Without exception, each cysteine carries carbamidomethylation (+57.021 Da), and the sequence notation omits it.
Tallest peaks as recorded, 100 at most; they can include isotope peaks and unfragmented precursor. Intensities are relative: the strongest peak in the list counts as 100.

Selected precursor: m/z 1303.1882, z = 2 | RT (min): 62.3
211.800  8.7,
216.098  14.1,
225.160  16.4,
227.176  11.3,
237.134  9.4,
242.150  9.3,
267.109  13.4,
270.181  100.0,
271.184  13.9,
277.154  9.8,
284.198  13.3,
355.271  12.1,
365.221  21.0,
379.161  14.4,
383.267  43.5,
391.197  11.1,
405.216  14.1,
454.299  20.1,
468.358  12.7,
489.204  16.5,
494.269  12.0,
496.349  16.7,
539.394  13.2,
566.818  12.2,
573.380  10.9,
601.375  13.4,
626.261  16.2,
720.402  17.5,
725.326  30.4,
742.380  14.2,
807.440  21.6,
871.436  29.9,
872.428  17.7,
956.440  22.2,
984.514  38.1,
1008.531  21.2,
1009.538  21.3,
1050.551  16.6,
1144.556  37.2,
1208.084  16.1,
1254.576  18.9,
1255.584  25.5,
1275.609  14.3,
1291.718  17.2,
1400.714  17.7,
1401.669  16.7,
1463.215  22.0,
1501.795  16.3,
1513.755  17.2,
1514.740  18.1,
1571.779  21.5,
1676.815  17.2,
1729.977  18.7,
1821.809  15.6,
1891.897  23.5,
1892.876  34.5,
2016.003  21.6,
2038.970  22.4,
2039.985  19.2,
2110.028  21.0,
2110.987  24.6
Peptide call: GLVLIAFSQYLQQCPFDEHVKL (fairly high, 90%)
Modified residues: only the fixed ones
Elemental formula: C121H185N29O33S
Mass error: +8.0 ppm
Explained intensity: 42%
Bond coverage: 10 of 21
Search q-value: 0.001
From protein: Albumin (ALB, P02769)
Organism: Bos taurus
Observed mass: 2604.362 Da
Peptide ends: one end was not made by the enzyme
Ion assignments:
984.51,y8
1144.56,y9
1513.76,y12
1676.82,y13
1891.90,y15
2038.97,y16
270.18,b3
383.27,b4
496.35,b5
2110.03,b18
1255.58,y10-NH3
355.27,a4
468.36,a5
379.16,internal-SQY
405.22,internal-QYL
494.27,internal-EHVK
626.26,internal-PFDEH
725.33,internal-PFDEHV
271.18,b3 13C
2039.99,y16 13C

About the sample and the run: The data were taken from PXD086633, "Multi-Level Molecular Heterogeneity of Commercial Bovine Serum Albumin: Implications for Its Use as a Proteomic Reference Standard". Sampled organism(s): Bos taurus. Sample conditions: material: commercial serum albumin preparation; commercial source: VWR; extract: reduced, carbamidomethylated, trypsin digest. Enzymatic digestion was performed using trypsin. Setup: Q Exactive, HCD.